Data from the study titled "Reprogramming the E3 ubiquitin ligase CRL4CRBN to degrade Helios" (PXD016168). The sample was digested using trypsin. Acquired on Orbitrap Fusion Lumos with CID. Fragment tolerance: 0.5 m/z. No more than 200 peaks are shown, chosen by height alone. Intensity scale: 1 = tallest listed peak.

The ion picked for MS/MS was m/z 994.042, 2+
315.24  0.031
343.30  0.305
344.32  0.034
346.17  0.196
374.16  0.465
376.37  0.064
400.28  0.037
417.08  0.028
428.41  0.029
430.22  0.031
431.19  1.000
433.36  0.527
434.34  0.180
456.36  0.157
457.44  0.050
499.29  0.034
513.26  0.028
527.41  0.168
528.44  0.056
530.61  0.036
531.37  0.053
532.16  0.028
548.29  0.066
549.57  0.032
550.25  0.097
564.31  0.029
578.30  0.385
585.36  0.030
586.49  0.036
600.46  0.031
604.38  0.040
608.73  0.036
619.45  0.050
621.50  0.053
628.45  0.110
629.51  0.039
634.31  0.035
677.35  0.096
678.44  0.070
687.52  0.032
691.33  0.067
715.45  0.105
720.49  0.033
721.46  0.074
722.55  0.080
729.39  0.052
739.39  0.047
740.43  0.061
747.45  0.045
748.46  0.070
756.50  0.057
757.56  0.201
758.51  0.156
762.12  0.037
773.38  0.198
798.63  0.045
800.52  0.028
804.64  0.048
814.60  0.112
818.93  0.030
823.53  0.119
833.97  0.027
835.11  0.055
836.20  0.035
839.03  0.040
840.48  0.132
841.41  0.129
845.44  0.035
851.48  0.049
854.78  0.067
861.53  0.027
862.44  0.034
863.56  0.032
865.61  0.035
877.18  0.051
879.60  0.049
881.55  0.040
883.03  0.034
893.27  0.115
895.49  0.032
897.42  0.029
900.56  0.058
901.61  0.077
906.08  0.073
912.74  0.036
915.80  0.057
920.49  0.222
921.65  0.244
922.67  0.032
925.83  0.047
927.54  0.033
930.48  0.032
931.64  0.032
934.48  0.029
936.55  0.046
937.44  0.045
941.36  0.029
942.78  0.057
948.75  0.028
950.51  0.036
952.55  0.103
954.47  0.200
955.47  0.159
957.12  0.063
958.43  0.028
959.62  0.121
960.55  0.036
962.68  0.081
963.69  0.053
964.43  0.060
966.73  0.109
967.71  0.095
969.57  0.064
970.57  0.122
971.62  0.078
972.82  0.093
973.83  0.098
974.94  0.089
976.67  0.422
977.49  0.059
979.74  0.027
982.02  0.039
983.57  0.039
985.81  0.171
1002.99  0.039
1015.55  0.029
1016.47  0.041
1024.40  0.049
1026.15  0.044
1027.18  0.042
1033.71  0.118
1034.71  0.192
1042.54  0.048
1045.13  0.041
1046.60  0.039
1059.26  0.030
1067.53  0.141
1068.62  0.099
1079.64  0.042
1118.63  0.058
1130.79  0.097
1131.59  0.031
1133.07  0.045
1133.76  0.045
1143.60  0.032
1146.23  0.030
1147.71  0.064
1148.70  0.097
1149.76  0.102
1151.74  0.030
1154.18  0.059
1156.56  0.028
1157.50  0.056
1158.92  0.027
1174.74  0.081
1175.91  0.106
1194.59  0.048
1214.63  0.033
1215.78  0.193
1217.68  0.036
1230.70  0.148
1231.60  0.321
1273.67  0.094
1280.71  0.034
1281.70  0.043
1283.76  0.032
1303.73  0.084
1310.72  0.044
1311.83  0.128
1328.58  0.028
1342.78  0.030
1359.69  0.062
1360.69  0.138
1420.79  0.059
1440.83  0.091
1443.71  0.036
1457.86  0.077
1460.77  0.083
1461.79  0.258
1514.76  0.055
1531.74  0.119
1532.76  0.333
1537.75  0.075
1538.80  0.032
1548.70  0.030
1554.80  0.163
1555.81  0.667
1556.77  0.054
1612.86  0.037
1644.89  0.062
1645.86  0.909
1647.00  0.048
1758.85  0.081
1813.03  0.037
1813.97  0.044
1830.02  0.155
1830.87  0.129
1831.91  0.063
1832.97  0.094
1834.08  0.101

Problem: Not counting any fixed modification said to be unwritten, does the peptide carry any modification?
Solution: Yes - a TMT 6/10/11-plex tag on the N-terminus and a TMT 6/10/11-plex tag on K13.

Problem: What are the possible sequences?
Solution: (+229.16)-LIATEYLNYEDGK(+229.16)
Assignment confidence: near certain, 99%

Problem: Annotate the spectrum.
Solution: 376.37 is y1 +K(+229.16), 433.36 is y2 +G, 548.29 is y3 +D, 677.35 is y4 +E, 840.48 is y5 +Y, 954.47 is y6 +N, 1067.53 is y7 +L, 1230.70 is y8 +Y, 1359.69 is y9 +E, 1460.77 is y10 +T, 1531.74 is y11 +A, 1644.89 is y12 +I, 343.30 is b1 +(+229.16)-L, 456.36 is b2 +I, 527.41 is b3 +A, 628.45 is b4 +T, 757.56 is b5 +E, 920.49 is b6 +Y, 1033.71 is b7 +L, 1147.71 is b8 +N, 1310.72 is b9 +Y, 1554.80 is b11 +ED, 531.37 is y3-17, 936.55 is y6-18, 1443.71 is y10-17, 1514.76 is y11-17, 739.39 is b5-18, 1537.75 is b11-17, 315.24 is a1, 428.41 is a2, 600.46 is a4, 434.34 is y2 M+1, 457.44 is b2 M+1, 528.44 is b3 M+1, 629.51 is b4 M+1, 1068.62 is y7 M+1, 1538.80 is b11-17 M+1

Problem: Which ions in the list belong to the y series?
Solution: y1, y2, y3, y4, y5, y6, y7, y8, y9, y10, y11 and y12.

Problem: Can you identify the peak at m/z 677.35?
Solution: The annotation at m/z 677.35 is y4, which stands for the last 4 residues (EDGK), charge 1+.

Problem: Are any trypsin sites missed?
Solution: Count: 0.

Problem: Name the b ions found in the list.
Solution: b1, b2, b3, b4, b5, b6, b7, b8, b9 and b11.